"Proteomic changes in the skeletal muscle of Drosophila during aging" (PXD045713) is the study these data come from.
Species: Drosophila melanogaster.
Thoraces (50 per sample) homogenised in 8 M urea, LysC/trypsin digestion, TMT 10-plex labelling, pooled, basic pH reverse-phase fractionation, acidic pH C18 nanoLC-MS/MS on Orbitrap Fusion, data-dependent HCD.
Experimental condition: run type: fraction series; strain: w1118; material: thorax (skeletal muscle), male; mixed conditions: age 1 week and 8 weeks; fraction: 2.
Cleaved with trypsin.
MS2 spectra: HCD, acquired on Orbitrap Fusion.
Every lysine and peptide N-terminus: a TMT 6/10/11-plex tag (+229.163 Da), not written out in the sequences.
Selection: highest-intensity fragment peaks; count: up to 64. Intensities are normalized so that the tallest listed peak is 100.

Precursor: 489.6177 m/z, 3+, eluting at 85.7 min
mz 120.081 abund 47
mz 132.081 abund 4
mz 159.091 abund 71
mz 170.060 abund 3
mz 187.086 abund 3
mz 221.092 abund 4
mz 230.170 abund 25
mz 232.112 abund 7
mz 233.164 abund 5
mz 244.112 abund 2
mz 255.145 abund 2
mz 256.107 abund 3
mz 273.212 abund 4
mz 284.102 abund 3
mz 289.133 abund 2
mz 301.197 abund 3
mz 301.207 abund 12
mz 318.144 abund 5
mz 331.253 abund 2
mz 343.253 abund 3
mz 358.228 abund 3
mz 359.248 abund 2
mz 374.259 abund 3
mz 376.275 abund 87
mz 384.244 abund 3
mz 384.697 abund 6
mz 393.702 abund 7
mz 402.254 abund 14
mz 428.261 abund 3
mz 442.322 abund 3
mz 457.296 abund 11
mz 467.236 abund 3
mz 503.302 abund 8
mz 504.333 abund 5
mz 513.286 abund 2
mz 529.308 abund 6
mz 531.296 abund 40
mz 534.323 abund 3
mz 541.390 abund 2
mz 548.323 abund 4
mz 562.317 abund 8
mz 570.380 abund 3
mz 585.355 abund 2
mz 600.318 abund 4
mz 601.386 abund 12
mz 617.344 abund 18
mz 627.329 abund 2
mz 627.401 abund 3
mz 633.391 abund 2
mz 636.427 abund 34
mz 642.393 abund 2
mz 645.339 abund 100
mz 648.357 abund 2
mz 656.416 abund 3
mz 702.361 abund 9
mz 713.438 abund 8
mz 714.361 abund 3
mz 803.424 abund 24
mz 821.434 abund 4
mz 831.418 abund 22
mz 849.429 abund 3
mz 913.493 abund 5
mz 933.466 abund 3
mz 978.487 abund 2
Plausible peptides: {"ATENWFIK": 0.99}
Modifications: only the fixed ones
Molecular formula: C64[13C]8H109N13[15N]2O17
Monoisotopic mass: 1465.8335 Da
Explained intensity: 74%
Order taken from the database: none
What each peak is: 376.275: y1 | 636.427: y3 | 301.207: b1 | 402.254: b2 | 531.296: b3 | 645.339: b4 | 831.418: b5 | 978.487: b6 | 359.248: y1-NH3 | 384.244: b2-H2O | 513.286: b3-H2O | 627.329: b4-H2O | 273.212: a1 | 374.259: a2 | 503.302: a3 | 617.344: a4 | 803.424: a5 | 120.081: Imm-F | 159.091: Imm-W | 230.170: tag ion